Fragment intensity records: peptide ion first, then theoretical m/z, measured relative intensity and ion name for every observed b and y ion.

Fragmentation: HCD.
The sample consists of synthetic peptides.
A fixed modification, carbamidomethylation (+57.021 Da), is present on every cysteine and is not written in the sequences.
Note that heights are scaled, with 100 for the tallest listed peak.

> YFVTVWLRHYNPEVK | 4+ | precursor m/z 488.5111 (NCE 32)
  147.113 -> I=25 y1
  236.642 -> I=4 y4^2
  246.181 -> I=33 y2
  311.139 -> I=20 b2
  348.186 -> I=5 y8^3
  410.207 -> I=2 b3
  447.907 -> I=3 y10^3
  472.277 -> I=28 y4
  480.930 -> I=6 y11^3
  511.255 -> I=2 b4
  514.612 -> I=16 y12^3
  521.775 -> I=5 y8^2
  526.273 -> I=2 b12^3
  533.298 -> I=2 b8^2
  547.635 -> I=18 y13^3
  578.317 -> I=20 y9^2
  586.320 -> I=10 y5
  596.658 -> I=5 y14^3
  610.324 -> I=2 b5
  671.357 -> I=70 y10^2
  720.891 -> I=48 y11^2
  740.380 -> I=3 b11^2
  749.383 -> I=6 y6
  771.415 -> I=100 y12^2
  820.949 -> I=8 y13^2
  886.442 -> I=4 y7
  1042.543 -> I=2 y8

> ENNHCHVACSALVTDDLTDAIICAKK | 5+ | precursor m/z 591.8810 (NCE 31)
  147.113 -> I=48 y1
  346.245 -> I=14 y3
  481.698 -> I=24 b8^2
  506.276 -> I=40 y4
  510.281 -> I=25 y9^2
  561.714 -> I=24 b9^2
  605.230 -> I=42 b10^2
  619.360 -> I=47 y5
  624.337 -> I=31 y11^2
  640.748 -> I=100 b11^2
  681.850 -> I=37 y12^2
  697.290 -> I=48 b12^2
  732.374 -> I=92 y13^2
  781.908 -> I=45 y14^2
  803.481 -> I=18 y7
  918.508 -> I=39 y8
  1019.555 -> I=42 y9

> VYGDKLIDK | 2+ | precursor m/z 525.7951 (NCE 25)
  147.113 -> I=18 y1
  262.140 -> I=14 y2
  263.139 -> I=38 b2
  308.705 -> I=1 y5^2
  320.160 -> I=3 b3
  366.219 -> I=1 y6^2
  375.224 -> I=4 y3
  394.729 -> I=14 y7^2
  395.229 -> I=4 b7^2
  435.187 -> I=4 b4
  452.742 -> I=1 b8^2
  476.261 -> I=100 y8^2
  488.308 -> I=4 y4
  563.282 -> I=2 b5
  616.403 -> I=9 y5
  676.366 -> I=3 b6
  731.430 -> I=4 y6
  788.451 -> I=87 y7
  789.451 -> I=33 b7
  904.477 -> I=13 b8
  951.515 -> I=21 y8

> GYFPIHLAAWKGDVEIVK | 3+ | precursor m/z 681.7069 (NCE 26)
  147.113 -> I=7 y1
  221.092 -> I=21 b2
  246.181 -> I=3 y2
  359.265 -> I=2 y3
  368.160 -> I=11 b3
  444.263 -> I=1 y8^2
  537.303 -> I=2 y9^2
  587.376 -> I=4 y5
  608.340 -> I=49 y11^2
  664.882 -> I=4 y12^2
  715.356 -> I=1 b6
  733.412 -> I=15 y13^2
  759.425 -> I=15 y7
  789.954 -> I=7 y14^2
  828.440 -> I=3 b7
  838.480 -> I=100 y15^2
  899.470 -> I=2 b16^2
  899.477 -> I=2 b8
  912.014 -> I=22 y16^2
  970.515 -> I=3 b9
  1156.594 -> I=3 b10
  1215.673 -> I=2 y11
  1328.757 -> I=1 y12